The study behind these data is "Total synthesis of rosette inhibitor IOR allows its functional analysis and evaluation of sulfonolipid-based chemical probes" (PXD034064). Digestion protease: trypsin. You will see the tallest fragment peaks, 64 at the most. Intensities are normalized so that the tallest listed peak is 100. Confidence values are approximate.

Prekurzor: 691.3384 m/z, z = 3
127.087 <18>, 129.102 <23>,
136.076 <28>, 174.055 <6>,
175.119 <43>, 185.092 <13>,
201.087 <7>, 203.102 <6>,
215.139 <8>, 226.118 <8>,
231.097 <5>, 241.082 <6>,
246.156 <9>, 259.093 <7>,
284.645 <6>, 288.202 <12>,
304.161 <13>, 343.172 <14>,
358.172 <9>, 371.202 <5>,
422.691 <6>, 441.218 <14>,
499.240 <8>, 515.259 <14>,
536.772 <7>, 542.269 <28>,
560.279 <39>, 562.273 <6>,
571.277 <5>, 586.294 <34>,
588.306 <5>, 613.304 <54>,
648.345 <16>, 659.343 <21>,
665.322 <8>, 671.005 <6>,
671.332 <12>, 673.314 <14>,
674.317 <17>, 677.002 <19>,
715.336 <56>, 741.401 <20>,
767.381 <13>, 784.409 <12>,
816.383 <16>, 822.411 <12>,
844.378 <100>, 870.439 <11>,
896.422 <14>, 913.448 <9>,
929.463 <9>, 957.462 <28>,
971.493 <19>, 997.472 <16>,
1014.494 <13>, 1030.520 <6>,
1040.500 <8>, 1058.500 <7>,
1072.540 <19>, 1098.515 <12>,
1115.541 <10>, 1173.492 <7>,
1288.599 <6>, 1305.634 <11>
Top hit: RADATAEELTTEK[+43.0058]ATHER
Chance of being right: 0.90
Modifications: carbamylation on K13
Monoisotopic mass: 2070.9930 Da
Mass error: +0.2 ppm
Matched intensity: 63%
Backbone bonds with an ion: 14 of 17
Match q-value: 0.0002
Organism: Salpingoeca rosetta
Precursor neutral mass: 2070.993 Da
Peak assignments: 844.378 b8, 715.336 b7, 613.304 y5, 175.119 y1, 586.294 b6, 542.269 y4, 957.462 b9, 816.383 a8, 997.472 y8-NH3, 515.259 b5, 896.422 y7-NH3, 441.218 y3, 343.172 b3, 185.092 int. TT-H2O, 767.381 y6-NH3, 1014.494 y8, 304.161 y2, 784.409 y6, 1098.515 y9-NH3, 1115.541 y9, 913.448 y7, 358.172 b7++, 929.463 a9, 215.139 int. LT, 499.240 y8-NH3++, 1040.500 b10-H2O, 201.087 int. AE, 259.093 int. EE, 1058.500 b10, 241.082 int. EE-H2O, 1030.520 a10, 1288.599 b12, 284.645 b6-H2O++, 203.102 int. TT, 422.691 b8++, 231.097 int. TE, 571.277 b11-H2O++